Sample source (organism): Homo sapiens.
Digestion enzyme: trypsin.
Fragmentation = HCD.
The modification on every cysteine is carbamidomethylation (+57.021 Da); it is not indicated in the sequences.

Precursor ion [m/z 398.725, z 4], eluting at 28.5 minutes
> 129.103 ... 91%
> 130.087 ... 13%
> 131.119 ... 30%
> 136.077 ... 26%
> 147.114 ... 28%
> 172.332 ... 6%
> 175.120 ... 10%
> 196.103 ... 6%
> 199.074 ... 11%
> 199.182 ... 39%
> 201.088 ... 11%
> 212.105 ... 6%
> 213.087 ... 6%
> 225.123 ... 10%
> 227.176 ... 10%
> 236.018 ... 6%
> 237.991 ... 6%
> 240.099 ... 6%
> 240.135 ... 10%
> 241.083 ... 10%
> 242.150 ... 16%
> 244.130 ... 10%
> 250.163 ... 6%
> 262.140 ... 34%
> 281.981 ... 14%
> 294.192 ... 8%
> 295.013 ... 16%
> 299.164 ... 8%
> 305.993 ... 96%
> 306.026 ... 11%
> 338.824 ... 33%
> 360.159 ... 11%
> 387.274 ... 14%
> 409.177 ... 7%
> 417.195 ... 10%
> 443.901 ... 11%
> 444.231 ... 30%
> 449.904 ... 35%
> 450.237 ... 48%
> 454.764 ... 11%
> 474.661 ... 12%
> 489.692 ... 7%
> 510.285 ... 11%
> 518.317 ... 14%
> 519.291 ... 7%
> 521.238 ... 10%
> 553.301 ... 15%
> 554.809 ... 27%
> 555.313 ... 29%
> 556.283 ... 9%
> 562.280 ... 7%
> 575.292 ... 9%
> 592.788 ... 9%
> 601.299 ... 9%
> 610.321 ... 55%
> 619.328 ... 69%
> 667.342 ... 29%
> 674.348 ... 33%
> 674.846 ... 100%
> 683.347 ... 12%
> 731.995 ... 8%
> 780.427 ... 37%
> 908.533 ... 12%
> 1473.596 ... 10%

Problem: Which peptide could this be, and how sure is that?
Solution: ILQEAEKLNYKDK
Confidence: confident

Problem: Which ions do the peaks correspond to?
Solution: 674.846 y_11-NH3++; 129.103 y_1-H2O; 619.328 y_10++; 610.321 y_10-H2O++; 199.182 a_2; 780.427 y_6; 262.140 y_2; 674.348 y_11-H2O++; 555.313 b_5; 667.342 y_5; 147.114 y_1; 554.809 y_9++; 136.077 Y immonium; 242.150 LQ internal; 553.301 y_4; 130.087 y_1-NH3; 683.347 y_11++; 908.533 y_7; 201.088 EA internal; 510.285 y_8-H2O++; 454.764 y_7++; 227.176 b_2; 244.130 y_2-H2O; 521.238 NYKD internal; 519.291 y_8++

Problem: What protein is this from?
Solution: Protein boule-like (BOLL, Q8N9W6), residues 89 to 101.